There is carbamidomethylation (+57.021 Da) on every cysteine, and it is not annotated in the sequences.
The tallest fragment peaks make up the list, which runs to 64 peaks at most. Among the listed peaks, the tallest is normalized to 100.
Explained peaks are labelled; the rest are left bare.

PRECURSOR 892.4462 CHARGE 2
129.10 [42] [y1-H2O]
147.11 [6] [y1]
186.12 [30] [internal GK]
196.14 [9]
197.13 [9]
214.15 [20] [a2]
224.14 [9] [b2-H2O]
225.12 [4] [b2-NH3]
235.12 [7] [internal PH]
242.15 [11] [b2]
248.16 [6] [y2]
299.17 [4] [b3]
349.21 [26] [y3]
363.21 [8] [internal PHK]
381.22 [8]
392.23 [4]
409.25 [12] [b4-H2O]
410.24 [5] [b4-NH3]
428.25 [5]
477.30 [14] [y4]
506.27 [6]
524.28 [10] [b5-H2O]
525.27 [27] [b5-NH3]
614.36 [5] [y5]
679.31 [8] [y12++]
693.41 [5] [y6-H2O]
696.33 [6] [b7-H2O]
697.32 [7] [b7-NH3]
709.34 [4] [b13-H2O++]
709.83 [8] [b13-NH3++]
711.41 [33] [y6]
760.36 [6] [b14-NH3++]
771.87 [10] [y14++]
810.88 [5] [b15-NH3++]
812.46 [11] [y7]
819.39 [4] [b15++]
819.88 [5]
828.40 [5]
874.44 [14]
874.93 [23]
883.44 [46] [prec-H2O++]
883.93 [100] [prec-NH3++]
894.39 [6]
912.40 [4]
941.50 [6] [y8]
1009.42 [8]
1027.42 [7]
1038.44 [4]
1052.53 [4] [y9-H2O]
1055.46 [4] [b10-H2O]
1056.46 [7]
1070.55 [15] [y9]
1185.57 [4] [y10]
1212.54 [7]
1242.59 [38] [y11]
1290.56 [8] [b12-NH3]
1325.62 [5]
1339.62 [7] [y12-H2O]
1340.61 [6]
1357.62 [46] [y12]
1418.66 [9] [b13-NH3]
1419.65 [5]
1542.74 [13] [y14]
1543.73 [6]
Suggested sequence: QLGKN[+0.9840]GDEETPHKTTK, probability 99%
Mods: deamidation on N5 | Calculated monoisotopic mass: 1782.8748 Da | Precursor mass error: +1.7 ppm | Explained intensity: 81% | From protein: Protein O-mannosyl-transferase TMTC3 (TMTC3, Q6ZXV5)

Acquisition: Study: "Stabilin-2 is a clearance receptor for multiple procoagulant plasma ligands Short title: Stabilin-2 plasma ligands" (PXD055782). The sample under study is from Homo sapiens. Sample details: material: cultured cells incubated with human plasma; treatment: human plasma and biotin (TurboID proximity labeling); extract: streptavidin pull-down of biotinylated proteins. Digestion of the proteins employed trypsin. Note that the data were acquired on Q Exactive with HCD fragmentation.